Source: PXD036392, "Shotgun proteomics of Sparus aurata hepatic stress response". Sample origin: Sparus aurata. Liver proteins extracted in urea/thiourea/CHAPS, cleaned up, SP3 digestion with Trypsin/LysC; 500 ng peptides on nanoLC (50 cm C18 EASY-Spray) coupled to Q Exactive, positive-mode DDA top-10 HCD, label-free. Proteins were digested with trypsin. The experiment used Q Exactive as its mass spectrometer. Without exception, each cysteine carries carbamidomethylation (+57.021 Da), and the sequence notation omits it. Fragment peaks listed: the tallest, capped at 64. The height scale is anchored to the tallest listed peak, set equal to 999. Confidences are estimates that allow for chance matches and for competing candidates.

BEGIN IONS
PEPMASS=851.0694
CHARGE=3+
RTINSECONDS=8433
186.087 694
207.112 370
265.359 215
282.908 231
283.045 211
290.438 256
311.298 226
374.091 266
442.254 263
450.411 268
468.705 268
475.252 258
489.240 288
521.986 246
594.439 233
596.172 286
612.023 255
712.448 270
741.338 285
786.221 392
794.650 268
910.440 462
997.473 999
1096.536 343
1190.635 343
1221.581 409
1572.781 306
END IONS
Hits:
1. NADGAWEVHGIASFVSGLGCNYVK, probability 60%
2. something unlisted, probability 40%
Observed mass: 2550.186 Da
Fragment assignments: 186.087 = b(2), 910.440 = y(8), 997.473 = y(9), 1096.536 = y(10)